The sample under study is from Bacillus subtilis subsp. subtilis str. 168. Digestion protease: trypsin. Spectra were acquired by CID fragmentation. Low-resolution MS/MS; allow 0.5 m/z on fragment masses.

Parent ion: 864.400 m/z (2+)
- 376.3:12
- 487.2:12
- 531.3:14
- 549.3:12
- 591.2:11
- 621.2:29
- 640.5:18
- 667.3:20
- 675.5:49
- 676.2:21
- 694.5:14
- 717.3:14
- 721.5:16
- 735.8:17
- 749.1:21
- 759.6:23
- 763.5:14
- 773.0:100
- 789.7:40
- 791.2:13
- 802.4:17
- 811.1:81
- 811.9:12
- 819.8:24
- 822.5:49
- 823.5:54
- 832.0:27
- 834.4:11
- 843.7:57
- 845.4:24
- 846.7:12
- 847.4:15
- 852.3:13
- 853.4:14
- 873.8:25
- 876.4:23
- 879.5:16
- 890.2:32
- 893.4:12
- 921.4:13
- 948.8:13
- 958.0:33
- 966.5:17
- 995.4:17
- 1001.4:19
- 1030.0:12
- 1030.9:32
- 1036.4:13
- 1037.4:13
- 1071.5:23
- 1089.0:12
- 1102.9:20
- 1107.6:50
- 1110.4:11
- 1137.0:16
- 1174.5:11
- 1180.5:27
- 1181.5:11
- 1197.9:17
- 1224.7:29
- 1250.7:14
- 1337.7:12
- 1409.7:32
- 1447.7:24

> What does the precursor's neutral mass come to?
Multiplying (m/z − 1.00728) by 2 gives a neutral mass of 1726.785 Da.

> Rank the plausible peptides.
YNNNDDAVFGSVISGR
Chance of being right: 99%

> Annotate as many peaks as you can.
y5 (531.3) | b5 (621.2) | y7 (675.5) | y8 (822.5) | b9-NH3 (1036.4) | y11 (1107.6) | b10 (1110.4) | b11-NH3 (1180.5) | b11-NH3 isotope (1181.5) | b13 (1409.7)